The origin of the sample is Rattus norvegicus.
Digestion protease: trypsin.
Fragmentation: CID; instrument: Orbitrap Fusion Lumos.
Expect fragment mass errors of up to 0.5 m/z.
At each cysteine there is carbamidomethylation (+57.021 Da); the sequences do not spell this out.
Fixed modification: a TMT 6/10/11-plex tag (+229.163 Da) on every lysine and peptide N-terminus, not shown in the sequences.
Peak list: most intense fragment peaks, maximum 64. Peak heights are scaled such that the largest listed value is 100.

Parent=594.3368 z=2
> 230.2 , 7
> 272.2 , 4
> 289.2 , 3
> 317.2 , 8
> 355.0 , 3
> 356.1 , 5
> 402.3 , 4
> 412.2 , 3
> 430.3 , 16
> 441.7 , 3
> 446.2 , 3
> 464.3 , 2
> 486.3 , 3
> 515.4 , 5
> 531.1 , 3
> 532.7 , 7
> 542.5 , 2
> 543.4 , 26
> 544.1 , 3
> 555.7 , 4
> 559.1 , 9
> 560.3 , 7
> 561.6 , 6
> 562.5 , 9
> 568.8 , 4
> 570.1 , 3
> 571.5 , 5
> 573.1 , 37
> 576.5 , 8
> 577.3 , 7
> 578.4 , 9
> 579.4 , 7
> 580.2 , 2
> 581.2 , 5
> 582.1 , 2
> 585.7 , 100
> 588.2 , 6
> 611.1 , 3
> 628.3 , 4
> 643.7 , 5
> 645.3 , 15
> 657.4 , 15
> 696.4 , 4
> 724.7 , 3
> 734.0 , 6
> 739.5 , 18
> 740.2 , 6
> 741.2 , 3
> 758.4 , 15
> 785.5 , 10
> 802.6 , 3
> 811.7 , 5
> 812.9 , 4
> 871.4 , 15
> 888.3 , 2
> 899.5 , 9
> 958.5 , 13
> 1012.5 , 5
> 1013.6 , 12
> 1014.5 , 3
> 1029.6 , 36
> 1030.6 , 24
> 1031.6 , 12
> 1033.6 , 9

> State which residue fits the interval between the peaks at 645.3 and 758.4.
Delta = 113.1; match: leucine or isoleucine (L/I) (residue mass 113.1).

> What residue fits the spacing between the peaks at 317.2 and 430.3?
Peak-to-peak difference 113.1; matches leucine or isoleucine (L/I), residue mass 113.1.

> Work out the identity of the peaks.
y2-17 = 272.2; b1 = 317.2; a2 = 402.3; b2-18 = 412.2; b2 = 430.3; a3 = 515.4; b3 = 543.4; prec-18^2 = 585.7; y5-17 = 628.3; y5 = 645.3; b4 = 657.4; y6 = 758.4; b5 = 785.5; y7 = 871.4; b6 = 899.5; b7 = 1013.6; b7 M+1 = 1014.5

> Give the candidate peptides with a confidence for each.
SLLNQNNR
Reliability: firm, 99%
Next best: none close

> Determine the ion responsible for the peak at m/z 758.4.
m/z 758.4 corresponds to y6, i.e. the last 6 residues (LNQNNR), charge 1+.

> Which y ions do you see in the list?
y5, y6 and y7.

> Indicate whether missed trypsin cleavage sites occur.
Missed cleavages: none.

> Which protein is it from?
26S proteasome non-ATPase regulatory subunit 5 (Psmd5, G3V8G2), residues 51 to 58.